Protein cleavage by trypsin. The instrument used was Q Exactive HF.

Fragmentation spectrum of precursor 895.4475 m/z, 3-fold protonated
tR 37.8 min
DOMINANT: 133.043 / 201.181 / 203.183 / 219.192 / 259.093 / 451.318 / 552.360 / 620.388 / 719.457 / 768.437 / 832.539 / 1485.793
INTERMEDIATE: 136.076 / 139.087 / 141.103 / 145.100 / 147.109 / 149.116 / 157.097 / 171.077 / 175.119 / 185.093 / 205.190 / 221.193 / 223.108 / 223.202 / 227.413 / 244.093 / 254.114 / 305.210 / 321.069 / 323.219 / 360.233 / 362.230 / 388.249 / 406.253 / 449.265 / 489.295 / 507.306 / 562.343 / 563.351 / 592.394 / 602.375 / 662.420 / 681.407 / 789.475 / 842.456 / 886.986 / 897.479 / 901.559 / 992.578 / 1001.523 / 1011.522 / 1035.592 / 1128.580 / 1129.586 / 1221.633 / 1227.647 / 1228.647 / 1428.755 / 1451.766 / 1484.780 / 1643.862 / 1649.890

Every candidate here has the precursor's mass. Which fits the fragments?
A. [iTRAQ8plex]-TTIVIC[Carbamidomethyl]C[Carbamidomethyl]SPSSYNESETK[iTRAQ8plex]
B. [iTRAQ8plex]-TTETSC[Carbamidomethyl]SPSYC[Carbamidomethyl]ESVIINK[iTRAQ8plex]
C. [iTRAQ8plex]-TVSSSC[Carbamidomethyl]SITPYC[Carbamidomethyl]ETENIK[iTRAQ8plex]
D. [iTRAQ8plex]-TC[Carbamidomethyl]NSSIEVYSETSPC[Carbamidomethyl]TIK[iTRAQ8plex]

[iTRAQ8plex]-TTIVIC[Carbamidomethyl]C[Carbamidomethyl]SPSSYNESETK[iTRAQ8plex], labeled A.

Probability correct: 99%
Peak assignments:
451.318 y1
552.360 y2
681.407 y3
768.437 y4
897.479 y5
1011.522 y6
406.253 b1
507.306 b2
620.388 b3
719.457 b4
832.539 b5
992.578 b6
489.295 b2-H2O
602.375 b3-H2O
1221.633 b8-H2O
592.394 a3
133.043 imm C(cam)
136.076 imm Y
305.210 cleaved tag